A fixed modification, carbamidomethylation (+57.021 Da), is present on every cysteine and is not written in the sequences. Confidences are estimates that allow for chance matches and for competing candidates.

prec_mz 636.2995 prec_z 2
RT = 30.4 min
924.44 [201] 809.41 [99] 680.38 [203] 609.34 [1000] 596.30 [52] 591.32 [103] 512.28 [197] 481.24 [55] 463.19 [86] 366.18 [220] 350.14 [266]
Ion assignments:
512.28	y5
609.34	y6 +P
680.38	y7 +A
809.41	y8 +E
924.44	y9 +D
463.19	b4
366.18	internal PPGN
Best match: (+42.01)-ASFDEAPPGNPK (90%)
PTMs: acetylation on the N-terminus; Chemical formula: C56H82N14O20; Monoisotopic mass: 1270.5830 Da; Precursor error: +1.2 ppm; Bond coverage: 5 of 11; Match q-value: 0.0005; Protein: Cytochrome c-2 (CYTC-2, Q9T0G2); Position in protein: 2-13; Organism: Arabidopsis thaliana; Measured neutral mass: 1270.584 Da; Order not fixed by the main ion series: A1-F3, P8-K12

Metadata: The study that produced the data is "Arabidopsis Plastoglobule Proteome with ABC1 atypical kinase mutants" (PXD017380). In terms of species, the sample is from Arabidopsis thaliana. Thylakoids pelleted from leaf homogenate; plastoglobules released by sonication and floated on sucrose, lyophilized; SDS-PAGE, lanes cut into 7 or 9 slices, in-gel trypsin digestion; label-free nano-LC-MS/MS on Q Exactive. The sample: strain: Col-0; time: 2.5 weeks growth; medium: soil, 16 hour photoperiod. Digested with trypsin. Acquisition was done on Q Exactive.